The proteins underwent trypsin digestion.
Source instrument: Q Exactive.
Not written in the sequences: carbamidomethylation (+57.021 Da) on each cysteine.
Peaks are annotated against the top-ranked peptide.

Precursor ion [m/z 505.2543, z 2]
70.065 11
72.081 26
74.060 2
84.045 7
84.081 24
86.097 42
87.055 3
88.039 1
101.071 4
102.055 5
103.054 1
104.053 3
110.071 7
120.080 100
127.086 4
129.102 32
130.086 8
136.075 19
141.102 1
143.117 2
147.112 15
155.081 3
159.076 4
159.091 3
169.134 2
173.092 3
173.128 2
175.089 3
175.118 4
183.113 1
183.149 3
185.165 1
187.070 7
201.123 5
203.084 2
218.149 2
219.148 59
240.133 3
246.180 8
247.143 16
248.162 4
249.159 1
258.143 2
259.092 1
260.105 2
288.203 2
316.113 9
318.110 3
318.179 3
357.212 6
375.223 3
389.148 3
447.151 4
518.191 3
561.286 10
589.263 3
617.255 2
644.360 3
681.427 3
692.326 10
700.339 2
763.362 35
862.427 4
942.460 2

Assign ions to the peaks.
y1	147.112
y2	246.180
y3	375.223
y5	561.286
y6	692.326
y7	763.362
y8	862.427
b2	247.143
b3	318.179
y1-H2O	129.102
y1-NH3	130.086
y3-H2O	357.212
a2	219.148
GE-CO internal	159.076
AM-CO internal	175.089
GE internal	187.070
AM internal	203.084
EE internal	259.092
AMG internal	260.105
GEE internal	316.113
MGE internal	318.110
AMGE internal	389.148
MGEE internal	447.151
immonium V	72.081
immonium E-H2O	84.045
immonium K-NH3	84.081
immonium E	102.055
immonium M	104.053
immonium F	120.080

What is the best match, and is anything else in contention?
1. FVAMGEEVK	secure, 99%

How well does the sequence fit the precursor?
From the calculated m/z, 505.2548, an error of -1.0 ppm follows.

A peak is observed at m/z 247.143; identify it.
m/z 247.143 is due to b2, that is, the first 2 residues (FV), charge 1+.

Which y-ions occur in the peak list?
y1, y2, y3, y5, y6, y7 and y8.